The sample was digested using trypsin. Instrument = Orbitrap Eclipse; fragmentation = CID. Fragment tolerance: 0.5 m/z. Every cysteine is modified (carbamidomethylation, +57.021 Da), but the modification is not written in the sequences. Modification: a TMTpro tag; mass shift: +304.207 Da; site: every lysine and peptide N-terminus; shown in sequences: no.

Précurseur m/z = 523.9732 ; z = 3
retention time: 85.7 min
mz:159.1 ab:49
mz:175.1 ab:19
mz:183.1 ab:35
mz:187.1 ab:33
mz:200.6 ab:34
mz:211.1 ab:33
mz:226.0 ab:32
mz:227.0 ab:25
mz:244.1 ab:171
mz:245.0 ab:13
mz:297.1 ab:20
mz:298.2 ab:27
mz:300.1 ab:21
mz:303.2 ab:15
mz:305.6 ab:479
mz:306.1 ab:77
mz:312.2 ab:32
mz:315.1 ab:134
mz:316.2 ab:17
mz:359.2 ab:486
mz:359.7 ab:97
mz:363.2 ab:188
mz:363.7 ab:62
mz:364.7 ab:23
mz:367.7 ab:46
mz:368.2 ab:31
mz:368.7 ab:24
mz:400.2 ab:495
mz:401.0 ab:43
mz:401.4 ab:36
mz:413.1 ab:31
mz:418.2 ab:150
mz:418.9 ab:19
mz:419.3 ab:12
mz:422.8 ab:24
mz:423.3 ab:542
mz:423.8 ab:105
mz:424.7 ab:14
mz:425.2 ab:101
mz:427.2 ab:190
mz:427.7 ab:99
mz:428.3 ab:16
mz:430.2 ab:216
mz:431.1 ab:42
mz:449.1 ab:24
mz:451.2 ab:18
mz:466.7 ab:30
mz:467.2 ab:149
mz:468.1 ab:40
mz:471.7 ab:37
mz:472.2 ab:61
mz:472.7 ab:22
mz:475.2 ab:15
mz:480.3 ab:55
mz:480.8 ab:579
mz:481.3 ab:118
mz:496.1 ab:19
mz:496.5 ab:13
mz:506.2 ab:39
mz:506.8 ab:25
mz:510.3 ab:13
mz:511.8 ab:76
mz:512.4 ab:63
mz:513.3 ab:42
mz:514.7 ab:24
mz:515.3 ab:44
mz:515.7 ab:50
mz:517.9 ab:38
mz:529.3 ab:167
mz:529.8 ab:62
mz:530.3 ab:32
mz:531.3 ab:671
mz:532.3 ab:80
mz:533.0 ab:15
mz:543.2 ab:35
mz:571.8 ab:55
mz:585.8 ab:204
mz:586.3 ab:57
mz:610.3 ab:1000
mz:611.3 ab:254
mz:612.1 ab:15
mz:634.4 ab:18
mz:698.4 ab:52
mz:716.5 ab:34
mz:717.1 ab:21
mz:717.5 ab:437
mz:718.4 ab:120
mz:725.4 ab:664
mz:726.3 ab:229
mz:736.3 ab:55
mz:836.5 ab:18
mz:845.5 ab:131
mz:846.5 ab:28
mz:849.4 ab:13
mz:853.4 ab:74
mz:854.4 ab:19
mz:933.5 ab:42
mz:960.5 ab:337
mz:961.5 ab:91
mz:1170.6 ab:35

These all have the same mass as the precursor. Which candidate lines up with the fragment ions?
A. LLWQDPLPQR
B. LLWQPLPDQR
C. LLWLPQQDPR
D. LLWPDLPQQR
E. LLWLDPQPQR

A fits best. A count of matched b and y ions gives 17 for A, 12 for B, 7 for C, 8 for D and 10 for E.

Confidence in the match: 0.99
Assignments:
imm W: 159.1
y3²⁺: 200.6
y2: 303.2
y5²⁺: 305.6
b3²⁺: 359.2
y6²⁺: 363.2
y3: 400.2
y3 isotope: 401.0
b1 or y7-H2O²⁺: 418.2
y7²⁺: 427.2
b5²⁺: 480.8
b6²⁺: 529.3
b2: 531.3
b2 isotope: 532.3
b7²⁺: 585.8
y5: 610.3
y5 isotope: 611.3
b9²⁺: 698.4
b3: 717.5
b3 isotope: 718.4
y6: 725.4
y6 isotope: 726.3
b4: 845.5
b4 isotope: 846.5
y7: 853.4
y7 isotope: 854.4
b5: 960.5
b5 isotope: 961.5
b7: 1170.6